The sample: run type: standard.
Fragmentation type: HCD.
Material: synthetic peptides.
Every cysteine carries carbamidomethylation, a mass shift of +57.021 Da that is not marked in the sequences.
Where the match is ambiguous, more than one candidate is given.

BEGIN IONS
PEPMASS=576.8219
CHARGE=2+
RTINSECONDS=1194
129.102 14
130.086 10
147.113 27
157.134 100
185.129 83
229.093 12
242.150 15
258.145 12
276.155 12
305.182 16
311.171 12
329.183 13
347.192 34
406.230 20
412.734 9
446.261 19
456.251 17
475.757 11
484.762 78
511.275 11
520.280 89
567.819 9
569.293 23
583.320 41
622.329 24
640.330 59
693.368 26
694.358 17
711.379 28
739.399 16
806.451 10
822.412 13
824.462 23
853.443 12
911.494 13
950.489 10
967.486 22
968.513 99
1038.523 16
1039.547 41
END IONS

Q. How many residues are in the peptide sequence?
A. The peptide has 11 residues.

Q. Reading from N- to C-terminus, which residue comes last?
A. Lysine, written K.

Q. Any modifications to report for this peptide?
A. Modifications to report: none.

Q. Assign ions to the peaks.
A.
147.113,y1 +K
276.155,y2 +E
347.192,y3 +A
446.261,y4 +V
583.320,y5 +H
711.379,y6 +Q
824.462,y7 +L
412.734,y7(2+)
911.494,y8 +S
456.251,y8(2+)
968.513,y9 +G
484.762,y9(2+)
1039.547,y10 +A
520.280,y10(2+)
185.129,b2 +LA
242.150,b3 +G
329.183,b4 +S
806.451,b8
129.102,y1-18
130.086,y1-17
258.145,y2-18
693.368,y6-18
694.358,y6-17
475.757,y9-18(2+)
511.275,y10-18(2+)
311.171,b4-18
157.134,a2
567.819,parent-18(2+)

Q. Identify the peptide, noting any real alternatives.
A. LAGSLQHVAEK (very strong, 99%)

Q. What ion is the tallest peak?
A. Identity of m/z 157.134: a2 - the first 2 residues (LA), charge 1+, minus CO.